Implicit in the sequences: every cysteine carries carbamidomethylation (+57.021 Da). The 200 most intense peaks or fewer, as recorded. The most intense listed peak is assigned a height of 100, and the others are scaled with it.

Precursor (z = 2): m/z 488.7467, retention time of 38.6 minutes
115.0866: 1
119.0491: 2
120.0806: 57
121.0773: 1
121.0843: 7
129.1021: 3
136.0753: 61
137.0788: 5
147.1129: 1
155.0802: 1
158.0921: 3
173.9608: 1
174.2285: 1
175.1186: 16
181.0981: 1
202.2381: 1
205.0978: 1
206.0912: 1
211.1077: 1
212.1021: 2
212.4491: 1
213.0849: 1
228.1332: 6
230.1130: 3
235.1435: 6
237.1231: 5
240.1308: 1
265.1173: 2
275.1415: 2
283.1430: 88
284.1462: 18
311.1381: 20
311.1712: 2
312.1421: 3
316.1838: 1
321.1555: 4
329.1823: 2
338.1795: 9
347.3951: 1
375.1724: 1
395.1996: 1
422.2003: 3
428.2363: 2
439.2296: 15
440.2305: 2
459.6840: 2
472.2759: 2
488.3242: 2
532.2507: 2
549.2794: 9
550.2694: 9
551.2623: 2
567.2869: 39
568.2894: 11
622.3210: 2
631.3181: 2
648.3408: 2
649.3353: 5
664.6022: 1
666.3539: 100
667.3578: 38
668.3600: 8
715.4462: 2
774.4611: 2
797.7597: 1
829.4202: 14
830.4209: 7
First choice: FYVQTYR
Confidence in the match: 0.99
Could also be: n/a
Chemical formula: C47H65N11O12 | Error: -2.6 ppm | Protein's organism: Homo sapiens
What each peak is: 120.0806 immonium F, 121.0843 immonium F iso1, 136.0753 immonium Y, 137.0788 immonium Y iso1, 158.0921 y1-NH3, 175.1186 y1, 212.1021 QT-H2O internal, 228.1332 VQ internal, 230.1130 QT internal, 237.1231 TY-CO internal, 265.1173 TY internal, 275.1415 y4-H2O 2+, 283.1430 a2, 284.1462 a2 iso1, 311.1381 b2, 311.1712 VQT-H2O internal, 312.1421 b2 iso1, 321.1555 y2-NH3, 329.1823 VQT internal, 338.1795 y2, 422.2003 y3-NH3, 439.2296 y3, 440.2305 y3 iso1, 549.2794 y4-H2O, 567.2869 y4, 568.2894 y4 iso1, 648.3408 y5-H2O, 649.3353 y5-NH3, 666.3539 y5, 667.3578 y5 iso1, 668.3600 y5 iso2, 829.4202 y6, 830.4209 y6 iso1

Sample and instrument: Sample organism: Homo sapiens. Dissociation method: HCD.